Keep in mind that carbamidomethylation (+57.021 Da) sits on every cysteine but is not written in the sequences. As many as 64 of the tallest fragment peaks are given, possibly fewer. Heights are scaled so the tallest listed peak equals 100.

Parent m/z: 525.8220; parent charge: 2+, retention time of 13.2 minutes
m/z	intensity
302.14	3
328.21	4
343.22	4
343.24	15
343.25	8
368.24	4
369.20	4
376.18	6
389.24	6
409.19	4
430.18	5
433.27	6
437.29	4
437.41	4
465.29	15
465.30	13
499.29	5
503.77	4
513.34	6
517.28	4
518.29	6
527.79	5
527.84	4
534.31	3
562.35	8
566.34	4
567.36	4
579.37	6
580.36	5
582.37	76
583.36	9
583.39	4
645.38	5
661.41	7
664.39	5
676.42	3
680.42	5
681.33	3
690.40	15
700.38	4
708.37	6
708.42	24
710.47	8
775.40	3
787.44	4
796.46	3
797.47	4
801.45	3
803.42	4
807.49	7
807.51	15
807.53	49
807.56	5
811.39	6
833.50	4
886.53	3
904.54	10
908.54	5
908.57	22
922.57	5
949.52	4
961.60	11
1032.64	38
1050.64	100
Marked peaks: 343.24 y3 +PVK | 582.37 y6 +PAA | 710.47 y7 +K | 807.51 y8 +P | 908.57 y9 +T | 566.34 b6 | 708.42 b8 +AA | 904.54 b10 +PV | 961.60 y10-18 | 690.40 b8-18 | 886.53 b10-18 | 680.42 a8 | 1050.64 p | 368.24 int. KPAA | 465.29 int. PKPAA
Call: AATPKPAAPVK (0.99)
Modifications: none; Precursor mass error: +5.8 ppm; Backbone bonds with an ion: 7 of 10; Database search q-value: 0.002; Precursor neutral mass: 1049.629 Da; Stretches of unproven order: P9-V10

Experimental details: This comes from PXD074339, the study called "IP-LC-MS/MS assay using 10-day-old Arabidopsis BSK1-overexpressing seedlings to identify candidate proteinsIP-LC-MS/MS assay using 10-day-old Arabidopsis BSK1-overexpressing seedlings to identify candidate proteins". organism=Arabidopsis thaliana. The sample was digested using trypsin. For these measurements the instrument was timsTOF Pro and fragmentation was done by CID.